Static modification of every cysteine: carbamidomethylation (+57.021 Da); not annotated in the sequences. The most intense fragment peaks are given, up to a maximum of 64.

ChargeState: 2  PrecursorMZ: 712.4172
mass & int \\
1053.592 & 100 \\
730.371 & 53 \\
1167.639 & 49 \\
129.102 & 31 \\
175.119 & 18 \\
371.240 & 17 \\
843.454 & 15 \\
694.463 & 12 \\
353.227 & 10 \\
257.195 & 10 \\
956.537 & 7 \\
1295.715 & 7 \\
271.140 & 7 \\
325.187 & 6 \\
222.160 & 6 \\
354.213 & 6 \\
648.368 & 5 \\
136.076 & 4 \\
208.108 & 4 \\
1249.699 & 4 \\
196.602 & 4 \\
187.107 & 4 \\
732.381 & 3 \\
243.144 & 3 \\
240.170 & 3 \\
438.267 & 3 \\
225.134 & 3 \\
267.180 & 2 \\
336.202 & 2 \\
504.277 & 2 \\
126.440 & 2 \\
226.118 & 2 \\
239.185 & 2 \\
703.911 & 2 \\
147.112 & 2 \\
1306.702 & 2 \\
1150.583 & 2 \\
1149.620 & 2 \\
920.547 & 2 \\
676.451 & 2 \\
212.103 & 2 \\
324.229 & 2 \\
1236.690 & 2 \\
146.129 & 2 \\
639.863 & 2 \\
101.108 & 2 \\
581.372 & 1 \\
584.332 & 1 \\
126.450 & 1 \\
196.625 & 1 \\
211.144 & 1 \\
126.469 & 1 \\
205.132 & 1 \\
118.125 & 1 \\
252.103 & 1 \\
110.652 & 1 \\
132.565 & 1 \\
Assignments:
ion	m/z
y1+	175.119
y4+	504.277
y6+	730.371
y7+	843.454
y8+	956.537
y9+	1053.592
y10+	1167.639
y10++	584.332
y11+	1295.715
y11++	648.368
b2+	257.195
b3+	371.240
b5+	581.372
b6+	694.463
b8+	920.547
b11+	1249.699
y10-H2O+	1149.620
y11-NH3++	639.863
b2-H2O+	239.185
b2-NH3+	240.170
b3-H2O+	353.227
b3-NH3+	354.213
b6-H2O+	676.451
a1+	101.108
precursor-NH3++	703.911
internal PL	211.144
internal NP	212.103
internal KN	243.144
internal PLL	324.229
internal NPL	325.187
internal NPLL	438.267
Ranking: {"KKNPLLPEITDR": "99%"}
Modified residues: none
Monoisotopic mass: 1422.8195 Da
Precursor error: +0.3 ppm
Matched intensity: 79%
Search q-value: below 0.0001

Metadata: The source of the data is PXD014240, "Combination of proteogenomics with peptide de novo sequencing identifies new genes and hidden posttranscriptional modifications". Taxon: Sordaria macrospora. Experimental condition: strain: R19027 (wild type); genotype: wild type; genome: PRJNA391581; material: mycelium; time: 7 days; medium: BMM liquid medium; method: trypsin digestion, pH 8. Protease for the digest: trypsin.